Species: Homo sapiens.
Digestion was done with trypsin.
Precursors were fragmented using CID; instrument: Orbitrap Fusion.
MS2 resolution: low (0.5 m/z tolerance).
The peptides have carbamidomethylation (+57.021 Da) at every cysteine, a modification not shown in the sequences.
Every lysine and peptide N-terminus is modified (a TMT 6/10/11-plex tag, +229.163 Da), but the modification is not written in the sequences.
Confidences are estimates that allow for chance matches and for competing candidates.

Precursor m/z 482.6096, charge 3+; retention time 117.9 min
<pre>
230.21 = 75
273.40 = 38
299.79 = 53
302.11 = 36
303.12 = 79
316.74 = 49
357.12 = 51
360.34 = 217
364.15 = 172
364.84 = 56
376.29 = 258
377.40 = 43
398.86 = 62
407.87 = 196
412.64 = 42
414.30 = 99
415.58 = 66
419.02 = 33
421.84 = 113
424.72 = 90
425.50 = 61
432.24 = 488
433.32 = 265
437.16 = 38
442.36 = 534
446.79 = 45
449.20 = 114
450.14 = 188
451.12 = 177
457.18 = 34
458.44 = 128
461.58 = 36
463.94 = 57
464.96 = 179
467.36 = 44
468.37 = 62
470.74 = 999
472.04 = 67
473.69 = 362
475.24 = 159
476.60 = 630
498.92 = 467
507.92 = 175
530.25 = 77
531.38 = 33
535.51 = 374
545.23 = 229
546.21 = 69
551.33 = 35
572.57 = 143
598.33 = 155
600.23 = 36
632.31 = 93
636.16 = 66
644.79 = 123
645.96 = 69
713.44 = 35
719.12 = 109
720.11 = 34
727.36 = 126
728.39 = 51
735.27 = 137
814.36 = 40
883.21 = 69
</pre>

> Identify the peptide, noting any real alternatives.
1. LAALESSIEQR	very strong, 99%

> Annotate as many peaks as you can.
{"y2": 303.12, "y3": 432.24, "y4": 545.23, "y5": 632.31, "y5++": 316.74, "y6": 719.12, "y6++": 360.34, "y7++": 424.72, "b2": 414.30, "b4": 598.33, "b5": 727.36, "b5++": 364.15, "b6": 814.36, "b6++": 407.87, "b9++": 572.57, "b7-H2O++": 442.36, "b8-H2O++": 498.92, "a3": 457.18, "b8++ or y9-H2O++": 507.92, "precursor-H2O+++": 476.60, "y4 M+1": 546.21, "y6 M+1": 720.11, "b5 M+1": 728.39}

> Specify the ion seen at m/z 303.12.
Assignment for m/z 303.12: y2, i.e. the last 2 residues (QR), charge 1+.